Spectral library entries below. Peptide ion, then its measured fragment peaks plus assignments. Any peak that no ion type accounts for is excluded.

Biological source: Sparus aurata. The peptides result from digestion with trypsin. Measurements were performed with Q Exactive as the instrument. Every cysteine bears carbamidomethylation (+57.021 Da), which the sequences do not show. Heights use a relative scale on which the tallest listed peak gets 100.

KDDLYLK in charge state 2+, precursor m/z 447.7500
84.081 100 imm(K-NH3)
86.097 62 imm(L/I)
88.039 4 imm(D)
101.107 4 a1
129.102 47 y1-H2O
130.086 23 y1-NH3
136.075 23 imm(Y)
147.112 33 y1
227.101 3 b2-NH3
260.195 9 y2
342.128 4 b3-NH3
344.143 9 int(DDL)
423.257 3 y3
439.235 8 p-NH3++
455.211 5 b4-NH3
472.237 3 b4
507.206 4 int(DDLY)
536.341 3 y4
766.393 9 y6
Assignment confidence: 0.99

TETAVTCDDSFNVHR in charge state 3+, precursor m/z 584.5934
133.042 12 imm(C(cam))
145.096 32 int(TA-CO)
173.091 51 int(TA)
173.127 10 int(VT-CO)
175.118 42 y1
201.122 20 int(VT)
203.101 100 a2
231.096 63 b2
262.084 14 int(TC)
272.158 13 int(TAV)
312.176 34 y2
314.132 15 b3-H2O
332.143 10 b3
385.169 13 b4-H2O
411.243 15 y3
525.286 29 y4
575.237 18 y9++
625.760 35 y10++
672.353 19 y5
675.294 10 y11++
759.384 35 y6
874.410 27 y7
989.437 43 y8
1149.467 31 y9
1250.515 36 y10
Assignment confidence: 0.99

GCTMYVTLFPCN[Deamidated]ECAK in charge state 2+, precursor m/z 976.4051
136.075 15 imm(Y)
147.112 12 y1
197.127 5 int(TL-H2O)
201.122 12 y2-NH3
215.138 7 int(TL)
218.058 7 b2
295.109 5 int(MY)
301.095 14 b3-H2O
319.105 9 b3
378.179 12 y3
396.158 7 int(TMY)
432.134 5 b4-H2O
489.211 5 y4-H2O
502.159 7 int(PCN[Deamidated]E)
507.221 25 y4
622.247 22 y5
782.277 8 y6
861.322 8 y7-H2O
879.328 100 y7
1008.383 7 y8-H2O
1026.397 45 y8
1139.480 11 y9
1240.529 28 y10
1339.587 15 y11
1502.653 10 y12
Assignment confidence: 0.99